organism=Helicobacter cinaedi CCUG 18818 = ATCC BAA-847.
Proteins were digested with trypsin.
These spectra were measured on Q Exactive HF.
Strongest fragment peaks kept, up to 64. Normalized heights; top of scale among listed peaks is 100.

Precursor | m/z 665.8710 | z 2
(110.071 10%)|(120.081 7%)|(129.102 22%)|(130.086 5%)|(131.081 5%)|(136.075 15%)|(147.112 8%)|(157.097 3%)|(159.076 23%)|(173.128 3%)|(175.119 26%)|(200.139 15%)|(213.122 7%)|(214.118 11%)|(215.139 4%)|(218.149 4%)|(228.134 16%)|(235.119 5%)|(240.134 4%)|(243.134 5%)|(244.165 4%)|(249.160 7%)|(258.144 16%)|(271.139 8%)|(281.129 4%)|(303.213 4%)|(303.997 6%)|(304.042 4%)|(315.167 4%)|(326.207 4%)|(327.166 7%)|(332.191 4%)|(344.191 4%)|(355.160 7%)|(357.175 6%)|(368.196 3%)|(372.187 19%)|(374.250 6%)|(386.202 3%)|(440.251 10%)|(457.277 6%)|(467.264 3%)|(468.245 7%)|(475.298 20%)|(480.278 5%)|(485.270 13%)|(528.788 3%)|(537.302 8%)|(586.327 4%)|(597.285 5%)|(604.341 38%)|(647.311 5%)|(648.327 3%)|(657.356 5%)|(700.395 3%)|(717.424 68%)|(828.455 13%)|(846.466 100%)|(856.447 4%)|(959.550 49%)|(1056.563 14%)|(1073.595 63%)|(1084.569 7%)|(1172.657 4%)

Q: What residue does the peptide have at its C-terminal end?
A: The residue is arginine (R).

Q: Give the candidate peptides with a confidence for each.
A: TGVNLEIETAKR
Estimated confidence: firm, 99%

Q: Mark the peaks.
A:
int(GV-CO): 129.102
a2: 131.081
int(GV): 157.097
b2: 159.076
y1: 175.119
int(AK): 200.139
int(VN): 214.118
int(LE-CO): 215.139
int(NL): 228.134
b3-H2O: 240.134
int(LE): 243.134
b3: 258.144
int(GVN): 271.139
y2: 303.213
a4: 344.191
b4-NH3: 355.160
int(NLE): 357.175
b4: 372.187
y3: 374.250
a5: 457.277
b5-H2O: 467.264
b5-NH3: 468.245
y4: 475.298
y8++: 480.278
b5: 485.270
y9-NH3++: 528.788
y9++: 537.302
y5-H2O: 586.327
b6-NH3: 597.285
y5: 604.341
p-NH3++: 657.356
y6-NH3: 700.395
y6: 717.424
y7-H2O: 828.455
y7: 846.466
b8: 856.447
y8: 959.550
y9-NH3: 1056.563
y9: 1073.595
y10: 1172.657

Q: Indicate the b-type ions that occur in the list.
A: b2, b3, b4, b5 and b8.